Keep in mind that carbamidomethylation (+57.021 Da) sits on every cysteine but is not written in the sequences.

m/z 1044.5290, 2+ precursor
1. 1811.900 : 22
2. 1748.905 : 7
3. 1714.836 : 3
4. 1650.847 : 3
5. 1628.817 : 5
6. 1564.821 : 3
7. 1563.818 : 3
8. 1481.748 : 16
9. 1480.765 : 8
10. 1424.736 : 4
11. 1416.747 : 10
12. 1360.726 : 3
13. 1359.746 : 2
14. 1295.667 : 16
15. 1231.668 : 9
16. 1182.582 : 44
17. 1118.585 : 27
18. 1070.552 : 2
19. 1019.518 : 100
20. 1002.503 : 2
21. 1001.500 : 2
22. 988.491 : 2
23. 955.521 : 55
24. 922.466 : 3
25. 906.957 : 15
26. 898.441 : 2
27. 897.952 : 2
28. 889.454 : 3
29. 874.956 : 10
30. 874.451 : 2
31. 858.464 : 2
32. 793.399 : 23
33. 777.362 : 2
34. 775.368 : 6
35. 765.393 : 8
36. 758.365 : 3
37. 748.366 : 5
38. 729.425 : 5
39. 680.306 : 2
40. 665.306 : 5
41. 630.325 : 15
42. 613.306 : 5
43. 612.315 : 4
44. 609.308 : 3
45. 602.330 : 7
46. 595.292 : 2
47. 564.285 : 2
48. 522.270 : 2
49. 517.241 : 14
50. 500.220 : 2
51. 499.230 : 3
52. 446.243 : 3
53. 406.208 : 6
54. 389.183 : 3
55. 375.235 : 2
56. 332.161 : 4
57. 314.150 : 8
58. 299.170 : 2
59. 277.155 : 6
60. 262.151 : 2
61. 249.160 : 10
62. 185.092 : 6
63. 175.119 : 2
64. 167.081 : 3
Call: LYPSFGQLYPEGTLM(ox)LSR
Confidence in the match: 99%
Elemental formula: C96H146N22O28S
Theoretical neutral mass: 2087.0398 Da
Explained intensity: 70%
Bond coverage: 10 of 17
From protein: V-type proton ATPase subunit (SMACR_08273, A0A8S8ZSC8)
Residues: 240-257
Organism: Sordaria macrospora
Observed mass: 2087.043 Da
Stretches of unproven order: L1-Y2, S4-Q7, E11-L14
Fragment annotation: y1 = 175.119 | y2 = 262.151 | y3 = 375.235 | y4 = 522.270 | y8 = 922.466 | y9 = 1019.518 | y10 = 1182.582 | y11 = 1295.667 | y15 = 1714.836 | y16 = 1811.900 | b2 = 277.155 | y7-CH4SO = 729.425 | y8-CH4SO = 858.464 | y9-CH4SO = 955.521 | y9-H2O = 1001.500 | y10-CH4SO = 1118.585 | y11-CH4SO = 1231.668 | y13-CH4SO = 1416.747 | y14-CH4SO = 1563.818 | y15-CH4SO = 1650.847 | b8-NH3 = 889.454 | a2 = 249.160 | int PS-H2O = 167.081 | int PS = 185.092 | int GQL = 299.170 | int PSF-H2O = 314.150 | int PSF = 332.161 | int PSFG = 389.183 | int FGQL = 446.243 | int PSFGQ = 517.241 | int PSFGQL = 630.325 | y9-H2O isotope = 1002.503 | y14-CH4SO isotope = 1564.821

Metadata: The sample under study is from Sordaria macrospora. Experimental condition: strain: R19027 (wild type); genotype: wild type; genome: PRJNA391581; material: mycelium; time: 7 days; medium: BMM liquid medium; method: trypsin digestion, pH 8. The proteins had been digested by trypsin.